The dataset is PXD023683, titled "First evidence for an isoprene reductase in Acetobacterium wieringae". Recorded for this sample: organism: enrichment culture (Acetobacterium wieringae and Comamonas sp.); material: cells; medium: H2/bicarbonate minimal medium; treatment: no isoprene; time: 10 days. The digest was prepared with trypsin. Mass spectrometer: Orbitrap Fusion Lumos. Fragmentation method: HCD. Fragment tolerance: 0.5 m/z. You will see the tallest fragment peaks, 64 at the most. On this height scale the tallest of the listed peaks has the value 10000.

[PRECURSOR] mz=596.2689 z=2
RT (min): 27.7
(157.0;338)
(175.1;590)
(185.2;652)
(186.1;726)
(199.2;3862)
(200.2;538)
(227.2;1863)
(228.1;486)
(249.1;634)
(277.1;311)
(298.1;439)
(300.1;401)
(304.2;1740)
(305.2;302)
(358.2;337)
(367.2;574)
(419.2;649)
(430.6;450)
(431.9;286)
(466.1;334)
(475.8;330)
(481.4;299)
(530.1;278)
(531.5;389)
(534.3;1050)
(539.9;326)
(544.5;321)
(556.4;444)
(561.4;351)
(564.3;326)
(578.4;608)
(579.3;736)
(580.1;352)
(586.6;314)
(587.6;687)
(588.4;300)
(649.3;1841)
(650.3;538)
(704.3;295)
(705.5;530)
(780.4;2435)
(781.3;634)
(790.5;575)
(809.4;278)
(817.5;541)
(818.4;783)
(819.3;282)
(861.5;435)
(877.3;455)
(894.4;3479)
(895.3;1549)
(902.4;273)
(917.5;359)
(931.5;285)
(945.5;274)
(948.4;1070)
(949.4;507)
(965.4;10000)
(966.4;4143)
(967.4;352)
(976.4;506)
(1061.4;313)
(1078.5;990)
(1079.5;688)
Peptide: LLANMDDDER
How sure: very strong
Mods: none
Matched intensity: 66%
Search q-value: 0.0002
Precursor neutral mass: 1190.523 Da
Fragment matches:
a_2: 199.2
b_2: 227.2
y_2: 304.2
y_3: 419.2
y_4: 534.3
y_5: 649.3
y_5 M+1: 650.3
y_6: 780.4
y_6 M+1: 781.3
y_7-NH3: 877.3
y_7: 894.4
y_7 M+1: 895.3
y_8-NH3: 948.4
y_8-NH3 M+1: 949.4
y_8: 965.4
y_8 M+1: 966.4
y_9: 1078.5
y_9 M+1: 1079.5